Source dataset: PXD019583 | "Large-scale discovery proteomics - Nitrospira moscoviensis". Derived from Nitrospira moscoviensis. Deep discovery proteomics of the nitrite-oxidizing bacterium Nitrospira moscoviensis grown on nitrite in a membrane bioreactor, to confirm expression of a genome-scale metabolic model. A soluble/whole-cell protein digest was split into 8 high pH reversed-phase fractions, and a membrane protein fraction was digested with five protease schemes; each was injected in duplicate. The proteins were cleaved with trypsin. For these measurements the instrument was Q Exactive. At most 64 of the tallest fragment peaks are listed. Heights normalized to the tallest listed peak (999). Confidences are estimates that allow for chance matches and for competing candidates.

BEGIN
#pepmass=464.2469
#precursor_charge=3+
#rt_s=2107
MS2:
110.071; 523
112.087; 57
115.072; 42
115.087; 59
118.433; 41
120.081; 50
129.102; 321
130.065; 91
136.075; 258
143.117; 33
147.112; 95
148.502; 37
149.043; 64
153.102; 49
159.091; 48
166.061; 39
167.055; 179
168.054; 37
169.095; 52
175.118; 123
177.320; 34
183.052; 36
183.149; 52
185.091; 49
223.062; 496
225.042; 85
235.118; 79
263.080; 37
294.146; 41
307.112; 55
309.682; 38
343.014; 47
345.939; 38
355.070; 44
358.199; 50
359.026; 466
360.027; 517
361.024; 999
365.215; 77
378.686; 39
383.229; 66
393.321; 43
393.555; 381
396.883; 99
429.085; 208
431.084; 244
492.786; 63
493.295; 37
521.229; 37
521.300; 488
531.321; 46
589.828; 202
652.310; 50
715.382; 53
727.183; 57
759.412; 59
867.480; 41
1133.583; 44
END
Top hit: DPHGLRPLC(cam)LGR (very likely, 90%)
Mods: carbamidomethylation on C9
Elemental formula: C59H99N21O16S
Calculated monoisotopic mass: 1389.7299 Da
Matched intensity: 26%
Bonds covered: 5 of 11
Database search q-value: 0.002
Residues the ladder does not order: D1-P2, L5-R6, P7-G11
Peak identities:
mz,ion
110.071,immonium H
112.087,immonium R-NH3
175.118,y1
185.091,a2
358.199,y6++
378.686,b7-NH3++
393.555,y10+++
492.786,y8++
521.300,y9++
589.828,y10++
715.382,y6